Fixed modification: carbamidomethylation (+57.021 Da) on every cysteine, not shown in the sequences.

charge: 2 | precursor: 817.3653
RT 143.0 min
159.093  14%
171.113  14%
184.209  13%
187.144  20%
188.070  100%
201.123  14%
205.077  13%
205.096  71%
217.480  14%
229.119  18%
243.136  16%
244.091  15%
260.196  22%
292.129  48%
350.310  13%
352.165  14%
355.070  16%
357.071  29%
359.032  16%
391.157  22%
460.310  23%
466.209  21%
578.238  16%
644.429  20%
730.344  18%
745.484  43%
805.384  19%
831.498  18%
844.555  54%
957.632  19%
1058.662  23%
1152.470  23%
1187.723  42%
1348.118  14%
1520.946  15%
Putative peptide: FGFNPLEFENFSW
Reliability: 90%
Monoisotopic mass: 1632.7249 Da; Explained intensity: 23%; Bond coverage: 5 of 12; Observed mass: 1632.716 Da; Residues the ladder does not order: F1-G2, P5-E7, F8-F11, S12-W13
Peaks accounted for: 292.129 y2+ | 205.096 b2+ | 352.165 b3+ | 466.209 b4+ | 805.384 b7+ | 730.344 internal PLEFEN | 159.093 imm. W

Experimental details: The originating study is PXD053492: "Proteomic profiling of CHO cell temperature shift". Sample from Cricetulus griseus. The sample: strain: CHO-K1 (monoclonal antibody producing); material: cells; medium: SFM-II; treatment: 37 °C (no shift). Enzyme used for proteolysis: trypsin. The instrument in this experiment was Orbitrap Eclipse; ions were fragmented by HCD.